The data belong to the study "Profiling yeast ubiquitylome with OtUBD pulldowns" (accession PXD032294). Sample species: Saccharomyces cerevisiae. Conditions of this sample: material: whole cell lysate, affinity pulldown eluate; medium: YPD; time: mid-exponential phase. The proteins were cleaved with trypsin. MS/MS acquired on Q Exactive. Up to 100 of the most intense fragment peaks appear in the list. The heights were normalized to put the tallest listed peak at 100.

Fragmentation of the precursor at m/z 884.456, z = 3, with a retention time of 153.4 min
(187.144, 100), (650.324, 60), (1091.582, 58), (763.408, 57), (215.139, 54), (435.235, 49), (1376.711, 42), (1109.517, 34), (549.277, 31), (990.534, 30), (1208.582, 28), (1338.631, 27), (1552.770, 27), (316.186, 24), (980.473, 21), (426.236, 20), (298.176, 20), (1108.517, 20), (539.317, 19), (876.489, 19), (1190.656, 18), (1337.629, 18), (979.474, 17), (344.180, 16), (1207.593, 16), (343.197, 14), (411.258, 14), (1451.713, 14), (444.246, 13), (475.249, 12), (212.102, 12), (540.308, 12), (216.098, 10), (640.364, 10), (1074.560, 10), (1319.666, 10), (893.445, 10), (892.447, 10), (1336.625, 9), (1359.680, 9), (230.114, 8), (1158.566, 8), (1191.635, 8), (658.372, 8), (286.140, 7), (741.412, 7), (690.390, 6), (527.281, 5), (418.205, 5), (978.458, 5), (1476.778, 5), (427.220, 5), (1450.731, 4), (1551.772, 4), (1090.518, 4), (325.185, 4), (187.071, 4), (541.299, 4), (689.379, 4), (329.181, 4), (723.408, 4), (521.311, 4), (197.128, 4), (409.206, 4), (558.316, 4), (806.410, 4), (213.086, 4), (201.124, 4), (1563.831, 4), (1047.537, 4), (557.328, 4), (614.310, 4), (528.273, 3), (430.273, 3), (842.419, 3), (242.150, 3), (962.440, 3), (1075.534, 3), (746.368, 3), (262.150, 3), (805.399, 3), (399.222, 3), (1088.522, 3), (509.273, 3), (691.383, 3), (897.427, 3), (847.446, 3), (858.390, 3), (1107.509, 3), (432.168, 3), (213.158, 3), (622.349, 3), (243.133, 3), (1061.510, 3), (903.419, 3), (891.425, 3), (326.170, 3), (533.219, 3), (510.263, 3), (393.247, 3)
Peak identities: 187.144: a2, 650.324: y5, 1091.582: y9, 763.408: y6, 215.139: b2, 435.235: y3, 1376.711: y12, 549.277: y4, 990.534: y8, 316.186: int(TLT), 426.236: b4-18, 298.176: int(TLT-18), 539.317: b5-18, 876.489: y7, 1190.656: y10, 343.197: b3, 444.246: b4, 212.102: int(NP), 216.098: int(SQ), 640.364: b6-18, 1074.560: y9-17, 1359.680: y12-17, 230.114: int(QT), 1158.566: b11-18, 658.372: b6, 286.140: int(VGE), 741.412: b7-18, 418.205: y3-17, 427.220: b4-17, 325.185: b3-18, 187.071: int(GE), 329.181: int(TNL), 197.128: b2-18, 201.124: int(VT), 557.328: b5, 242.150: int(IQ), 432.168: int(TSQD), 326.170: b3-17
Match: TIQTLTTSQDSVGEVTNLLTNPYR (confidence 0.99)
Modifications: none
Molecular formula: C113H187N31O42
Monoisotopic mass: 2650.3450 Da
Matched intensity: 62%
Bond coverage: 14 of 23
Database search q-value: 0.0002
Protein: Pre-rRNA-processing protein IPI3 (IPI3, P53877)
Organism: Saccharomyces cerevisiae
Residues the ladder does not order: T1-I2, T7-V12, G13-E14, P22-R24